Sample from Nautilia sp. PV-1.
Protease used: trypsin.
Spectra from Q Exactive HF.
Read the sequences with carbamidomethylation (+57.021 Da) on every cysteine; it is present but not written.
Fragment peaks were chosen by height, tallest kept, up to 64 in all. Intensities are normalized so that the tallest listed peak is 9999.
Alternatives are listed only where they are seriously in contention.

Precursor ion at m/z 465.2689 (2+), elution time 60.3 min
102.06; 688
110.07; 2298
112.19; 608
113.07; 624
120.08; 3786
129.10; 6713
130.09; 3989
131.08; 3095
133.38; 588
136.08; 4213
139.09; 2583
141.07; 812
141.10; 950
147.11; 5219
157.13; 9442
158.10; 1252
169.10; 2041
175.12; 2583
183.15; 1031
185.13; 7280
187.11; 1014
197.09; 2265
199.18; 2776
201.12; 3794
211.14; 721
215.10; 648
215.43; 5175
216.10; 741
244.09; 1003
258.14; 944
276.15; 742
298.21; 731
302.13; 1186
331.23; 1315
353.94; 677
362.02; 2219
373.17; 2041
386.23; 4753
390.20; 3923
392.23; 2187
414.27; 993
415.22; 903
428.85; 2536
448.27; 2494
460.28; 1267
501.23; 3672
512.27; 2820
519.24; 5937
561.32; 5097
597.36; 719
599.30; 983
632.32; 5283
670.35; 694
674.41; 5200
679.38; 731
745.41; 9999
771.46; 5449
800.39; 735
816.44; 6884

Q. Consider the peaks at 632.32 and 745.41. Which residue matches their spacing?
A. Subtraction gives 113.09, which matches the residue mass of leucine or isoleucine (L/I) (113.08).

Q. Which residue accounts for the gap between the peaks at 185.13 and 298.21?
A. The gap equals 113.08 and corresponds to leucine or isoleucine (L/I), which has a residue mass of 113.08.

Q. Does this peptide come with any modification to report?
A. None.

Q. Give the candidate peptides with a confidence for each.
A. IALIENEK - 99%

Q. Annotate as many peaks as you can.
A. 745.41 (y6); 157.13 (a2); 185.13 (b2); 816.44 (y7); 129.10 (y1-H2O); 519.24 (y4); 632.32 (y5); 147.11 (y1); 130.09 (y1-NH3); 390.20 (y3); 501.23 (y4-H2O); 373.17 (y3-NH3); 244.09 (internal EN); 258.14 (y2-H2O); 276.15 (y2); 216.10 (internal EN-CO); 298.21 (b3); 102.06 (immonium E)

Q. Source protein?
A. Aspartate amino transferase (NAMH_0469, B9L8C9, Nautilia profundicola), residues 375 to 382.

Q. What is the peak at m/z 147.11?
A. Peak m/z 147.11 -> y1: the last residue (K), charge 1+.

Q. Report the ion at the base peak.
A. The peak at m/z 745.41 is y6: the last 6 residues (LIENEK), charge 1+.

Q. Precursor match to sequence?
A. m/z calculated: 465.2687. Resulting error: +0.3 ppm.